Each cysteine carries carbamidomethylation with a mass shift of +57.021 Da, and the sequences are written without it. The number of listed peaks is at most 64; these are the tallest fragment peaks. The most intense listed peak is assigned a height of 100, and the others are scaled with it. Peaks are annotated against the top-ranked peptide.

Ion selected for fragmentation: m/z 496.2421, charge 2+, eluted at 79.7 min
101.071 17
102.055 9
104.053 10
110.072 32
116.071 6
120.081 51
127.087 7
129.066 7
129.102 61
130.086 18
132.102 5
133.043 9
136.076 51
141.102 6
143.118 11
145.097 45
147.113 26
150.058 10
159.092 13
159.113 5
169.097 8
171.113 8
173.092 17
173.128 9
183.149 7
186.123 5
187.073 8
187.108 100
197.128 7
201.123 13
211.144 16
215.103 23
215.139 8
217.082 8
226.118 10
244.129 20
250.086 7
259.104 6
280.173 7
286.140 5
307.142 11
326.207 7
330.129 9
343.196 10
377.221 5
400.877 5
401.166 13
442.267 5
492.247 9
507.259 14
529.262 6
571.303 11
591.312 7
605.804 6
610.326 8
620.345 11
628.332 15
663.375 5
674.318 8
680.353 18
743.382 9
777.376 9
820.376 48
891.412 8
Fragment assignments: 150.06 -> y(1); 377.22 -> y(3); 492.25 -> y(4); 591.31 -> y(5); 777.38 -> y(7); 215.10 -> b(2); 330.13 -> b(3); 401.17 -> b(4); 187.11 -> a(2); 286.14 -> int VDA; 343.20 -> int VDK; 442.27 -> int VDKV; 104.05 -> immonium M
Possible peptides:
1. DVDAVDKVM	85%
2. another sequence or form	15%
Theoretical neutral mass: 990.4692 Da; Precursor error: +0.5 ppm; Bonds covered: 6 of 8; Observed mass: 990.470 Da; Residues whose order the peaks leave open: D1-V2, K7-V8

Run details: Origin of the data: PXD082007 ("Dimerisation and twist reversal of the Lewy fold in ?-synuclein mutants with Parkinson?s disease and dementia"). Species of origin: Homo sapiens. Conditions of this sample: material: brain; extract: sarkosyl-insoluble fraction; method: label-free LC-MS/MS, Q Exactive Plus. Digestion of the proteins employed trypsin. The spectra were recorded with HCD fragmentation.